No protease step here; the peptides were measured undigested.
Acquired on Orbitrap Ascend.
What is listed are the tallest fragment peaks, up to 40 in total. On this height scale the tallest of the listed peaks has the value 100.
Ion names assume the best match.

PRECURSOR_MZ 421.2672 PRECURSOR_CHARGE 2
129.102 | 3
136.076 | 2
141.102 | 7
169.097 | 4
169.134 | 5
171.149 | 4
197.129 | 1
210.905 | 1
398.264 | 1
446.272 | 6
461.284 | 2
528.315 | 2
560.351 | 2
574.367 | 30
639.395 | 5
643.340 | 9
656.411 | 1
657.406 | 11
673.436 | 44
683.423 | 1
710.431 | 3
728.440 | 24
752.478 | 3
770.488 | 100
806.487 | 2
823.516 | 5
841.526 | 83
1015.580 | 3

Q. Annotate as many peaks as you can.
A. [(141.102, "a2"), (169.097, "b2"), (169.134, "PV-CO internal"), (197.129, "PV internal"), (446.272, "y4"), (574.367, "y5"), (639.395, "PVKRAS internal"), (656.411, "y6-NH3"), (673.436, "y6"), (710.431, "b7"), (752.478, "y7-H2O"), (770.488, "y7"), (841.526, "parent")]

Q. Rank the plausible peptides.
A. APVKRASL (0.99)

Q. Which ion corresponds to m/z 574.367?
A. The peak at m/z 574.367 comes from y5, that is, the last 5 residues (KRASL), charge 1+.

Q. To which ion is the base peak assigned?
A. The peak at m/z 770.488 comes from y7, that is, the last 7 residues (PVKRASL), charge 1+.